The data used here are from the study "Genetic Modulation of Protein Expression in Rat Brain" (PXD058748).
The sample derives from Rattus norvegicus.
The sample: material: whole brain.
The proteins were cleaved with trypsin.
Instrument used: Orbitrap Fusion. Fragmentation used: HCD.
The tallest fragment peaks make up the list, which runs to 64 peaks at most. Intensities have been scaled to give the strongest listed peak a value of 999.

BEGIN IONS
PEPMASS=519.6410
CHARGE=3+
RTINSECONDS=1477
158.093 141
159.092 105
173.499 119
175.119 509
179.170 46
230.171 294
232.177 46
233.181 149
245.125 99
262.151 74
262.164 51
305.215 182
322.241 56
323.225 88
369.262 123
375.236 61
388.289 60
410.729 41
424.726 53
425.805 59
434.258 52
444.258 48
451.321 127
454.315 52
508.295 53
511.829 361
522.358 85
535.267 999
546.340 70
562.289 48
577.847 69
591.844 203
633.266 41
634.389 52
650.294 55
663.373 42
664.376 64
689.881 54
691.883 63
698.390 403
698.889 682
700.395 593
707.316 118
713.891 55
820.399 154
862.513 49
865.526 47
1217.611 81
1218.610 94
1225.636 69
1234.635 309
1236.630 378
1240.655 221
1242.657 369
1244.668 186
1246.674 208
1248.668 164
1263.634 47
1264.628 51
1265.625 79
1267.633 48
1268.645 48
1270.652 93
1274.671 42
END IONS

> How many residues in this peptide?
Residues: 8.

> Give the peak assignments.
175.119 [y_1], 262.151 [y_2], 375.236 [y_3], 535.267 [y_4], 650.294 [y_5], 707.316 [y_6], 820.399 [y_7], 369.262 [b_1^2+], 425.805 [b_2^2+], 454.315 [b_3^2+], 511.829 [b_4^2+], 591.844 [b_5^2+], 158.093 [y_1-17], 245.125 [y_2-17], 633.266 [y_5-17], 305.215 [cleaved tag]

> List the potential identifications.
[TMTpro]-K[TMTpro]LGDC[Carbamidomethyl]ISR - 99%